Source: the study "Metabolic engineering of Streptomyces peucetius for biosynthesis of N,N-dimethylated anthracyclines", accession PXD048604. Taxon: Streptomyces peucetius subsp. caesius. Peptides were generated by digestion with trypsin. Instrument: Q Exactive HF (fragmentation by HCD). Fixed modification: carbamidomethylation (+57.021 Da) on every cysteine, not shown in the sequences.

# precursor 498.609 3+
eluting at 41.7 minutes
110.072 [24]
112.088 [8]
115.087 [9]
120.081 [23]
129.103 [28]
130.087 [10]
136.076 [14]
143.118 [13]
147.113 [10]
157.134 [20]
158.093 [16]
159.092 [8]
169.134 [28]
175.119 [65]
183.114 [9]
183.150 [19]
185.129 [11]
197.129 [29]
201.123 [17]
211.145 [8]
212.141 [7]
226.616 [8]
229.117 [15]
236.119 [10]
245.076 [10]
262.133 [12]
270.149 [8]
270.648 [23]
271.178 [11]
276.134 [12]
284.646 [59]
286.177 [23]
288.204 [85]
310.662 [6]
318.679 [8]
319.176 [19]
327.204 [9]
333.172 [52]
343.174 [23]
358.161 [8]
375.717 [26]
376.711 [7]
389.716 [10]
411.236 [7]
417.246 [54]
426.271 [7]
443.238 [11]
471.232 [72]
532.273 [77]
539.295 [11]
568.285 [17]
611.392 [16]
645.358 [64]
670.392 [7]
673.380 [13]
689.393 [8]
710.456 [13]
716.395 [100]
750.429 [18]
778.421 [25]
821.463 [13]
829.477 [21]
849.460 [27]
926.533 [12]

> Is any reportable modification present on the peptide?
No reportable modification.

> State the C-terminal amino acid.
Arginine (R)

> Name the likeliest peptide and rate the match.
ADRQPPLALDELR
Conf.: very high

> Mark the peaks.
112.088 is immonium R-NH3 | 157.134 is int. LA-CO | 158.093 is y1-NH3 | 175.119 is y1 | 183.150 is int. PL-CO | 185.129 is int. LA | 201.123 is int. LD-CO | 211.145 is int. PL | 229.117 is int. LD | 236.119 is b4^2 | 245.076 is int. DE | 271.178 is y2-NH3 | 276.134 is b5-NH3^2 | 284.646 is b5^2 | 288.204 is y2 | 333.172 is b6^2 | 343.174 is b3 | 358.161 is int. LDE | 389.716 is b7^2 | 417.246 is y3 | 443.238 is a4 | 471.232 is b4 | 532.273 is y4 | 568.285 is b5 | 645.358 is y5 | 716.395 is y6 | 750.429 is a7 | 778.421 is b7 | 821.463 is a8 | 829.477 is y7 | 849.460 is b8 | 926.533 is y8